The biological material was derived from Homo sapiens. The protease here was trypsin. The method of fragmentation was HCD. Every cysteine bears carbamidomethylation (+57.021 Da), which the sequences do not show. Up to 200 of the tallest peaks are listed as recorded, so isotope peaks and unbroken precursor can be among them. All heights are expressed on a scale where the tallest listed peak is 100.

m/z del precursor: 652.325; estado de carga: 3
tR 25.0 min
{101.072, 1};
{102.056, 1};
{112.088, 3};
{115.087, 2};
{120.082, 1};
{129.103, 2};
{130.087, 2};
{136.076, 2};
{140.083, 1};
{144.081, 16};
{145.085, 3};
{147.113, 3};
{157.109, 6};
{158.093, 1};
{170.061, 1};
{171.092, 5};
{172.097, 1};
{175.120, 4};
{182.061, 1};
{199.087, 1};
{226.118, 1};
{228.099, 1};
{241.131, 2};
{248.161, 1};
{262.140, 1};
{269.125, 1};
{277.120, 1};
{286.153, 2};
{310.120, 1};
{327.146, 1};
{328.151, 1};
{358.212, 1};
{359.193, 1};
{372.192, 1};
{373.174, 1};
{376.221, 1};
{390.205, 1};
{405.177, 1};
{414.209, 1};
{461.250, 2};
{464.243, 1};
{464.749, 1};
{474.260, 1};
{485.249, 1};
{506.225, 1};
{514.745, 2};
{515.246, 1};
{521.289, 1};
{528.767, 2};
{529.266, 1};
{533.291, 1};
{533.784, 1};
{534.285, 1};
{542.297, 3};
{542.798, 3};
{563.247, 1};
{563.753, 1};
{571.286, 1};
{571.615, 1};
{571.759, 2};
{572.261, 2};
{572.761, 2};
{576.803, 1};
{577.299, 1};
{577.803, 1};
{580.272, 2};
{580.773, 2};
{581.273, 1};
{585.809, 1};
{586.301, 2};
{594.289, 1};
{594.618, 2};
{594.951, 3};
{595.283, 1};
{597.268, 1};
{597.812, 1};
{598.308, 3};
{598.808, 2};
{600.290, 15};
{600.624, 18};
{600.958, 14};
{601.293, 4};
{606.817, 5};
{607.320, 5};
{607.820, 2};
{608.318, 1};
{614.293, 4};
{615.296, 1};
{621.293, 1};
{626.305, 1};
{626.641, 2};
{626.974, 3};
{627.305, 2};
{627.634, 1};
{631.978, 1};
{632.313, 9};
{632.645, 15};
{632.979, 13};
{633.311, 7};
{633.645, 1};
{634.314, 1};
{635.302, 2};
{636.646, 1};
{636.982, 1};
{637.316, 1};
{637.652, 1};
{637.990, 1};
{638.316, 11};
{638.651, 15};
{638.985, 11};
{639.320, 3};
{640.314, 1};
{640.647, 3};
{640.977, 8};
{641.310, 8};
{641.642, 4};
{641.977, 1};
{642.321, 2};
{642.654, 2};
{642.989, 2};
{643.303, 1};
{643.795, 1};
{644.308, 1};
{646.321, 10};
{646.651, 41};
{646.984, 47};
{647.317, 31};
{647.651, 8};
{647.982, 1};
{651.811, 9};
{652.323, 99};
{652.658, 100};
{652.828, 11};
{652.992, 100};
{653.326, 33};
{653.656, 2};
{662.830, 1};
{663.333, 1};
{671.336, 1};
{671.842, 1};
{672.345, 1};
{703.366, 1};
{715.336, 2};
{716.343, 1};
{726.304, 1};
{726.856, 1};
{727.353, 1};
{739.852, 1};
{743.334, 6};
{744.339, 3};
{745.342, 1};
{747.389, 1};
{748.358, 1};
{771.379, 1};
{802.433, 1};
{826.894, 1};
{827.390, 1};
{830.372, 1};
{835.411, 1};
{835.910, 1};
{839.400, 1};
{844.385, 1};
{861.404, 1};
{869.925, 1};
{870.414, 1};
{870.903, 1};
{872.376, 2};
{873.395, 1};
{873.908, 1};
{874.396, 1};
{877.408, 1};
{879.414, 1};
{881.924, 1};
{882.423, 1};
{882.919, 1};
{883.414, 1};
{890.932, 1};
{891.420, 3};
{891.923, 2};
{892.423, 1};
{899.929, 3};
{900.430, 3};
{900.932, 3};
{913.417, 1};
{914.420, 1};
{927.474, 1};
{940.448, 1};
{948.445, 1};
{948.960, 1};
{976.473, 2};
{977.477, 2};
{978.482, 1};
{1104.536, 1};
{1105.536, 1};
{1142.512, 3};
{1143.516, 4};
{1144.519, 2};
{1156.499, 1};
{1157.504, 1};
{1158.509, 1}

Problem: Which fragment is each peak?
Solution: 101.072 is imm(Q), 102.056 is imm(E), 112.088 is imm(R-NH3), 120.082 is imm(F), 136.076 is imm(Y), 157.109 is y1-H2O, 158.093 is y1-NH3, 175.120 is y1, 269.125 is b2-NH3, 286.153 is b2, 390.205 is y3, 414.209 is b3, 461.250 is y4, 464.243 is y7^2, 464.749 is y7^2 M+1, 485.249 is b4, 506.225 is b8-NH3^2, 514.745 is b8^2, 515.246 is b8^2 M+1, 533.291 is y8-H2O^2, 533.784 is y8-NH3^2, 534.285 is y8-NH3^2 M+1, 542.297 is y8^2, 542.798 is y8^2 M+1, 586.301 is a5, 597.268 is b5-NH3, 597.812 is y9-H2O^2, 598.308 is y9-NH3^2, 598.808 is y9-NH3^2 M+1, 600.290 is y14^3, 600.624 is y14^3 M+1, 600.958 is y14^3 M+2, 601.293 is y14^3 M+3, 606.817 is y9^2, 607.320 is y9^2 M+1, 607.820 is y9^2 M+2, 608.318 is y9^2 M+3, 614.293 is b5, 615.296 is b5 M+1, 646.321 is parent-H2O^3, 646.651 is parent-NH3^3, 646.984 is parent-NH3^3 M+1, 647.317 is parent-NH3^3 M+2, 647.651 is parent-NH3^3 M+3, 652.323 is parent^3, 652.658 is parent^3 M+1, 652.992 is parent^3 M+2, 653.326 is parent^3 M+3, 662.830 is y10-NH3^2, 663.333 is y10-NH3^2 M+1, 671.336 is y10^2, 671.842 is y10^2 M+1, 672.345 is y10^2 M+2, 715.336 is a6, 716.343 is a6 M+1, 726.304 is b6-NH3, 726.856 is y11-H2O^2, 727.353 is y11-NH3^2, 743.334 is b6, 744.339 is b6 M+1, 745.342 is b6 M+2, 747.389 is y6-NH3, 771.379 is y12^2, 826.894 is y13-NH3^2, 827.390 is y13-NH3^2 M+1, 835.411 is y13^2, 835.910 is y13^2 M+1, 844.385 is a7, 872.376 is b7, 881.924 is b14-H2O^2, 882.423 is b14-H2O^2 M+1, 882.919 is b14-H2O^2 M+2, 883.414 is b14-H2O^2 M+3, 890.932 is b14^2, 891.420 is y14-NH3^2, 891.923 is y14-NH3^2 M+1, 892.423 is y14-NH3^2 M+2, 899.929 is y14^2, 900.430 is y14^2 M+1, 900.932 is y14^2 M+2, 927.474 is y7

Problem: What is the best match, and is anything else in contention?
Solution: REQAEEERYFRAQSR
Reliability: very high, 99%
Next best: none